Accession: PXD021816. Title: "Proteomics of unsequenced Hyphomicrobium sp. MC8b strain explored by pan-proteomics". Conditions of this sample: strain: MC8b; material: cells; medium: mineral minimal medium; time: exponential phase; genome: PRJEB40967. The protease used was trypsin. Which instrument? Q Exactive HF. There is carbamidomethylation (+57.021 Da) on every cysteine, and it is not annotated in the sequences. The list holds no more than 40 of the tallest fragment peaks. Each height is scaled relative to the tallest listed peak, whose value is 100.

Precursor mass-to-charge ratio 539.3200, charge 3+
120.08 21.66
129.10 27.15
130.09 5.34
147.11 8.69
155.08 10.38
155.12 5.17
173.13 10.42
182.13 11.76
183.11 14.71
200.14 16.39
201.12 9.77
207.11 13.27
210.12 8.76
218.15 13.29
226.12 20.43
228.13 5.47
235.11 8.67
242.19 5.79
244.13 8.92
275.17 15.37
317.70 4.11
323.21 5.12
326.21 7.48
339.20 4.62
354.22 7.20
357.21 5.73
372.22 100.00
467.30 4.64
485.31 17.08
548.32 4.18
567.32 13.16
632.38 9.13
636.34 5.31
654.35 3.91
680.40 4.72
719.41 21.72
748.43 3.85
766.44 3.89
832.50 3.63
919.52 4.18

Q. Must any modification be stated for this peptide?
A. The answer is no.

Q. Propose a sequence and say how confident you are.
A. QVLKDISLSFLPGAK
Reliability: 99%
Close rivals: none found

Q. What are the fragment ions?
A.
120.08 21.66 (F immonium)
129.10 27.15 (y1-H2O)
130.09 5.34 (y1-NH3)
147.11 8.69 (y1)
155.08 10.38 (int. PG)
155.12 5.17 (unassigned)
173.13 10.42 (unassigned)
182.13 11.76 (unassigned)
183.11 14.71 (unassigned)
200.14 16.39 (a2)
201.12 9.77 (y2-NH3)
207.11 13.27 (int. SF-CO)
210.12 8.76 (b2-H2O)
218.15 13.29 (y2)
226.12 20.43 (int. PGA)
228.13 5.47 (b2)
235.11 8.67 (int. SF)
242.19 5.79 (int. LK)
244.13 8.92 (int. KD)
275.17 15.37 (y3)
317.70 4.11 (unassigned)
323.21 5.12 (b3-H2O)
326.21 7.48 (unassigned)
339.20 4.62 (int. LPGA)
354.22 7.20 (unassigned)
357.21 5.73 (int. LKD)
372.22 100.00 (y4)
467.30 4.64 (unassigned)
485.31 17.08 (y5)
548.32 4.18 (unassigned)
567.32 13.16 (b5-NH3)
632.38 9.13 (y6)
636.34 5.31 (unassigned)
654.35 3.91 (unassigned)
680.40 4.72 (b6-NH3)
719.41 21.72 (y7)
748.43 3.85 (unassigned)
766.44 3.89 (b7-H2O)
832.50 3.63 (y8)
919.52 4.18 (y9)

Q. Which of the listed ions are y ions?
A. y1, y2, y3, y4, y5, y6, y7, y8 and y9.

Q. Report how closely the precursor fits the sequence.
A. +2.3 ppm, based on a calculated m/z of 539.3188.

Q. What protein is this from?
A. Energy-dependent translational throttle protein EttA (ettA, A0A1I7NWI9, Hyphomicrobium facile), residues 22 to 36; it is shared, with other genes numbering 1.

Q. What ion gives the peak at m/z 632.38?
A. That peak, m/z 632.38, is y6: the last 6 residues (FLPGAK), charge 1+.